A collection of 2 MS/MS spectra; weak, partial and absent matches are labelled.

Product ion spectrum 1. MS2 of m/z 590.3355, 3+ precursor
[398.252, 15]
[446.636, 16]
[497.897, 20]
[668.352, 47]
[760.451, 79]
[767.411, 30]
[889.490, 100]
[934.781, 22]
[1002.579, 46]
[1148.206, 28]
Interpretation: HVVFGQVIEGMK[Carbamidomethyl]LVR
How sure: speculative, 35%
Runners-up: none found
Interpreted peaks:
y7 889.490
y6 760.451
b6 668.352
y8 1002.579

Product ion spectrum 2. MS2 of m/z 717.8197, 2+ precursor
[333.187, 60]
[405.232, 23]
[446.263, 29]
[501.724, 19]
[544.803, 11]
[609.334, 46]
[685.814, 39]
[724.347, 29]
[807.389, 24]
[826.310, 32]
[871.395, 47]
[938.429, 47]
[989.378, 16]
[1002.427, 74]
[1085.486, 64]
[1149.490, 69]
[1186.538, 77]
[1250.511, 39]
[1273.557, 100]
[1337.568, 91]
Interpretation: PSTFMM[Oxidation]DYLADK
How sure: good, 95%
Runners-up: none found
Interpreted peaks:
y11 1337.568
y8 1002.427
y9 1149.490
y7 871.395
y8-CH4SO 938.429
y5 609.334
b7 826.310
y4 446.263
y6 724.347
y7-CH4SO 807.389
y8(2+) 501.724
b8 989.378

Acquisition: The sample is from Arabidopsis thaliana. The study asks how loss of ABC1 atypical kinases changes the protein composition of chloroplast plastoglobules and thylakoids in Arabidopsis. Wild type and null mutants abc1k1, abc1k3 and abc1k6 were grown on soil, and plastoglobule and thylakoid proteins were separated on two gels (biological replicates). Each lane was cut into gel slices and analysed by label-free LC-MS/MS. Sample details: strain: Col-0; time: 2.5 weeks growth; medium: soil, 16 hour photoperiod. Digestion of the proteins employed trypsin. MS/MS acquired on Q Exactive.